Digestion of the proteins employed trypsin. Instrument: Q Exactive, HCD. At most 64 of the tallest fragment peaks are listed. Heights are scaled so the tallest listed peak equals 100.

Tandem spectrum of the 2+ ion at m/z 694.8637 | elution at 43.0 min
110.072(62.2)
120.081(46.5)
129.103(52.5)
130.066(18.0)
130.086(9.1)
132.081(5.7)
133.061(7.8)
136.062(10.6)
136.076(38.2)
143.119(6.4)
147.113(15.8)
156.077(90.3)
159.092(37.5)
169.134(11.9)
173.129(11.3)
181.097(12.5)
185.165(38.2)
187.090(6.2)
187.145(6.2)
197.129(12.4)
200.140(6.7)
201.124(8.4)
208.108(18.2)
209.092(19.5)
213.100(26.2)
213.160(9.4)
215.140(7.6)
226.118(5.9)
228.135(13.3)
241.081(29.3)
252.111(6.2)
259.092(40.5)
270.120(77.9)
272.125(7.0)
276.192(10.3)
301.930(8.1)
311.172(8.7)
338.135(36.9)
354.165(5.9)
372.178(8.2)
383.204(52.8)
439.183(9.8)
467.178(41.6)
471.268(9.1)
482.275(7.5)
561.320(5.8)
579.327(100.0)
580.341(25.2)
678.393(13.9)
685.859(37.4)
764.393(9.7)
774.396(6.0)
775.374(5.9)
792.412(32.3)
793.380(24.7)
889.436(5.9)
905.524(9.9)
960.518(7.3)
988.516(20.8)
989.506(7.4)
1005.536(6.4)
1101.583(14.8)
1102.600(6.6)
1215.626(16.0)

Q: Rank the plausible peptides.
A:
1. QPEELNVPVIGGH (prob. 99%)

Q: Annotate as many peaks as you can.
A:
ion	m/z
immonium H	110.072
y1	156.077
int. VP-28	169.134
int. VI-28	185.165
int. VP	197.129
int. LN-28	200.140
b2-18	208.108
b2-17	209.092
y2	213.100
int. VI	213.160
b2	226.118
int. LN	228.135
int. EE-18	241.081
y3-18	252.111
int. EE	259.092
y3	270.120
int. NVP	311.172
b3-17	338.135
int. EEL-18	354.165
int. EEL	372.178
y4	383.204
b4-17	467.178
y5	482.275
y6	579.327
y7	678.393
precursor-18^2	685.859
b7-17	793.380
b8-18	889.436
y9	905.524
b9-18	988.516
b9-17	989.506
b10-18	1101.583
b12-18	1215.626